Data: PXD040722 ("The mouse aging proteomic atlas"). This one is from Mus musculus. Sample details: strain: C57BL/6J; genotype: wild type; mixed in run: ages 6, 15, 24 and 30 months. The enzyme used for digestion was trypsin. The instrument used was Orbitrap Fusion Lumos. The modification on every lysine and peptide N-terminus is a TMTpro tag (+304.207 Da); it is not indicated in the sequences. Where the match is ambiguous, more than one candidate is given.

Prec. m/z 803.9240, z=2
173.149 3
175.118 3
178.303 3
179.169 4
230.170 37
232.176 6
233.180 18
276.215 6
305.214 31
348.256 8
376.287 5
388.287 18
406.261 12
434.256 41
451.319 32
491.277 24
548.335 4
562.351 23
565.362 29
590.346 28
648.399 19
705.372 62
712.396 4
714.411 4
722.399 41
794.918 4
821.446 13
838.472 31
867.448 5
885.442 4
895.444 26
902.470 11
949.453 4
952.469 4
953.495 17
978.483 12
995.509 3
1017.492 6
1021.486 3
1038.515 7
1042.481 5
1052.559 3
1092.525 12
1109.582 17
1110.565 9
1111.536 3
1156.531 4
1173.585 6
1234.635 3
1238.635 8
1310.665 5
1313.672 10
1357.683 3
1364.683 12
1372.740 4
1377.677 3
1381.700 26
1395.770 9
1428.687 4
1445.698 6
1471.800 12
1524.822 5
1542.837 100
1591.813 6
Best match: EGVDW(kyn)M(ox)NK
Conf.: 0.90
Modifications: oxidation to kynurenine on W5 and oxidation on M6
Chemical formula: C57[13C]14H113N13[15N]4O22S
Error: +1.0 ppm
Explained intensity: 53%
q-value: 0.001
Species: Mus musculus
Neutral mass: 1605.833 Da
Fragment ions: {"intact tag": 305.214, "a1": 406.261, "b1": 434.256, "y1": 451.319, "b2": 491.277, "y2-NH3": 548.335, "a3": 562.351, "y2": 565.362, "b3": 590.346, "y3-CH4SO": 648.399, "b4": 705.372, "y3": 712.396, "parent-H2O++": 794.918, "y4-CH4SO": 838.472, "a5": 867.448, "y4-NH3": 885.442, "b5": 895.444, "y4": 902.470, "y5-CH4SO": 953.495, "b6-CH4SO": 978.483, "y5": 1017.492, "b6": 1042.481, "b7-CH4SO": 1092.525, "y7-CH4SO": 1109.582, "b7": 1156.531, "y7": 1173.585}